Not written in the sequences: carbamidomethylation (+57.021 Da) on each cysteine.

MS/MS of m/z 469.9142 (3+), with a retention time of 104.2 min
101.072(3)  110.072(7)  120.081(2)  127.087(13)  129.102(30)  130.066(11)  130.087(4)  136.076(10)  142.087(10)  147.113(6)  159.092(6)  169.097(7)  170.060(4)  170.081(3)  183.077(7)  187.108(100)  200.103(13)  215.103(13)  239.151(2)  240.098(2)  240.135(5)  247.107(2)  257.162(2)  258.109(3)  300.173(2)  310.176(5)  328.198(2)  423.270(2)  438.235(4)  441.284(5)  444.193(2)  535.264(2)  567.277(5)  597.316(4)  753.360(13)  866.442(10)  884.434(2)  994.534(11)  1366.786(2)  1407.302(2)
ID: DVAQKLWEQYK [99%]
PTMs: none; Molecular formula: C65H98N16O19; Calculated monoisotopic mass: 1406.7194 Da; Mass error: +1.0 ppm; Matched intensity: 75%; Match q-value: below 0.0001
Annotation: Imm-Q 101.072, y1-H2O 129.102, y1-NH3 130.087, Imm-Y 136.076, y1 147.113, Imm-W 159.092, a2 187.108, int. AQ 200.103, b2 215.103, int. EQ-H2O 240.098, int. QK 257.162, int. EQ 258.109, int. LW 300.173, y2 310.176, int. AQK 328.198, y3 438.235, int. AQKL 441.284, y4 567.277, y9++ 597.316, y5 753.360, y6 866.442, y7 994.534

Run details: Species in the dataset: Leishmania tarentolae and Trypanosoma cruzi cruzi. The protein sample was treated with trypsin for digestion. The instrument used was Q Exactive.